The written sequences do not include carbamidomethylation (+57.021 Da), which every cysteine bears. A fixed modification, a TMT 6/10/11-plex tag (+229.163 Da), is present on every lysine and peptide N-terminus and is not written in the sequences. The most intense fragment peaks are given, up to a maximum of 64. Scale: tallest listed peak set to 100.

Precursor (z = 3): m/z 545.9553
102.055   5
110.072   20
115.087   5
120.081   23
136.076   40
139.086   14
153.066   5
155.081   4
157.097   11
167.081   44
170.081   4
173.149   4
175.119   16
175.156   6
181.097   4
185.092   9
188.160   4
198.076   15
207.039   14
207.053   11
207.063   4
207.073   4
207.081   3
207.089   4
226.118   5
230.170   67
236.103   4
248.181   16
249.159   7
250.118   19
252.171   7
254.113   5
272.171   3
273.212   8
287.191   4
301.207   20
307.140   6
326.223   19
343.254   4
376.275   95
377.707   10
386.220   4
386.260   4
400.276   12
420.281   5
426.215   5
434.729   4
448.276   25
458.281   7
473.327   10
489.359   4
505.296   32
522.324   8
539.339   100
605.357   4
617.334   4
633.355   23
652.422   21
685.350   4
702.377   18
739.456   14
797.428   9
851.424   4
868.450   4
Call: AFGQS[Phospho]PSLYK [confident]
Molecular formula: C67[13C]8H117N14[15N]2O22P
Calculated monoisotopic mass: 1634.8475 Da
Bond coverage: 8 of 9
Protein match: Zinc finger protein 90 homolog (ZFP90, Q8TF47)
Precursor neutral mass: 1634.844 Da
Fragment matches: 120.08 [immonium F]; 136.08 [immonium Y]; 157.10 [internal PS-CO]; 167.08 [internal PS-H2O]; 185.09 [internal PS]; 230.17 [tag ion]; 273.21 [a1]; 301.21 [b1]; 376.28 [y1]; 420.28 [a2]; 448.28 [b2]; 505.30 [b3]; 539.34 [y2]; 605.36 [a4]; 633.36 [b4]; 652.42 [y3]; 702.38 [b5-H3PO4]; 739.46 [y4]

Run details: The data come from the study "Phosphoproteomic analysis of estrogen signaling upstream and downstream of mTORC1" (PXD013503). Sampled organism(s): Homo sapiens. Sample details: strain: MCF-7; material: cells; mixed conditions: estrogen; estrogen plus rapamycin. Measurements were performed with Q Exactive as the instrument.